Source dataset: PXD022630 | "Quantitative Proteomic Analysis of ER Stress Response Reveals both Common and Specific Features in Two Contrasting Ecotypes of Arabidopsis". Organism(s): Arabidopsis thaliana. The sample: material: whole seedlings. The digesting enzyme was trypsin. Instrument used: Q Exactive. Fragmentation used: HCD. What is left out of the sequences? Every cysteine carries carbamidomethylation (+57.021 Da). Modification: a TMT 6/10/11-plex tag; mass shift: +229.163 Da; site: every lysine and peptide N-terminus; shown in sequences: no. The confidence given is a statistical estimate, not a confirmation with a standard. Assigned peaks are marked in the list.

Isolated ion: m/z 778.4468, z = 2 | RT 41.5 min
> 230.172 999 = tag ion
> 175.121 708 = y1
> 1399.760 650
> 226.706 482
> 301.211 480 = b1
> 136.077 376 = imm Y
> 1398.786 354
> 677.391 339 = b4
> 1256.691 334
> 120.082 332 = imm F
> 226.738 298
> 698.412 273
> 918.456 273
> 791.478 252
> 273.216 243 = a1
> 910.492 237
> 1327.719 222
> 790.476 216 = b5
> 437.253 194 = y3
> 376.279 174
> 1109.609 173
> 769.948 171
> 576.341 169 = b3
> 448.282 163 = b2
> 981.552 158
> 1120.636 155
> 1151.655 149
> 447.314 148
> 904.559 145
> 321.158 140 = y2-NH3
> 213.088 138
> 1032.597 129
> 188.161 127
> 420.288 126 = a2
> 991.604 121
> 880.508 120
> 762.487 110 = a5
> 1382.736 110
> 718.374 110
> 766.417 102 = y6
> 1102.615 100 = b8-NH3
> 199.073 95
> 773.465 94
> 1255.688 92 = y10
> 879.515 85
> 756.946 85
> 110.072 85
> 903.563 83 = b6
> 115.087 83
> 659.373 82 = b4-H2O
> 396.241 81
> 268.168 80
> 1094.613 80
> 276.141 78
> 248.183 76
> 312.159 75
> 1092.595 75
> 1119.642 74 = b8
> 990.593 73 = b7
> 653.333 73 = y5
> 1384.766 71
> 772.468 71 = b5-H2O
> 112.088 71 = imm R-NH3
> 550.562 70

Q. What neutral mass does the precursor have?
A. Neutral mass: 1554.879 Da; formula: (m/z − 1.00728) × 2.

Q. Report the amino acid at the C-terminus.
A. Arginine, symbol R.

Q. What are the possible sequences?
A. AFQTILSEVYR (0.99)